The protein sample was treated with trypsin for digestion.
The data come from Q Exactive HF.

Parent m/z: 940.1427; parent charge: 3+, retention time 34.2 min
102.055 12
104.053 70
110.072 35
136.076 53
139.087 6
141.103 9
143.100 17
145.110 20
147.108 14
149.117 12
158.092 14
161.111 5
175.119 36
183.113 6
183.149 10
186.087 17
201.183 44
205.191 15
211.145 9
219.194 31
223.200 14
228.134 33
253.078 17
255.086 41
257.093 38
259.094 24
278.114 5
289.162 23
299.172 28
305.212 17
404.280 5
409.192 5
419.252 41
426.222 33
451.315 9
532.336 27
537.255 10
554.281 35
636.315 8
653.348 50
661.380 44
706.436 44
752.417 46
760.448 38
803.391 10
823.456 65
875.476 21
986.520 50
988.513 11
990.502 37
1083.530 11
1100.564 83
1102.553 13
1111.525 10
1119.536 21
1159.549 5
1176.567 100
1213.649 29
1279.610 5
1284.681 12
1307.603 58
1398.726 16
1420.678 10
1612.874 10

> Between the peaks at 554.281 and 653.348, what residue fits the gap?
The gap is 99.067, which matches valine (V), residue mass 99.068.

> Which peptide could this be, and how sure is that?
[+304.2054]-NLEVDDEGMLNALNYAVVQHNR (confidence 0.99)

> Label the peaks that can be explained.
175.119 y1, 289.162 y2, 426.222 y3, 554.281 y4, 653.348 y5, 752.417 y6, 823.456 y7, 986.520 y8, 1100.564 y9, 1213.649 y10, 1284.681 y11, 1398.726 y12, 419.252 b1, 532.336 b2, 661.380 b3, 760.448 b4, 875.476 b5, 990.502 b6, 1119.536 b7, 1176.567 b8, 1307.603 b9, 1420.678 b10, 158.092 y1-NH3, 409.192 y3-NH3, 537.255 y4-NH3, 636.315 y5-NH3, 1083.530 y9-NH3, 1159.549 b8-NH3, 1279.610 a9, 186.087 internal-NA, 228.134 internal-LN, 278.114 internal-NY, 299.172 internal-LNA, 102.055 Imm-E, 104.053 Imm-M, 110.072 Imm-H, 136.076 Imm-Y, 305.212 intact tag

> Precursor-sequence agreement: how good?
By calculation the m/z is 940.1414, which means an error of +1.4 ppm.

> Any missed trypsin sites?
It has none.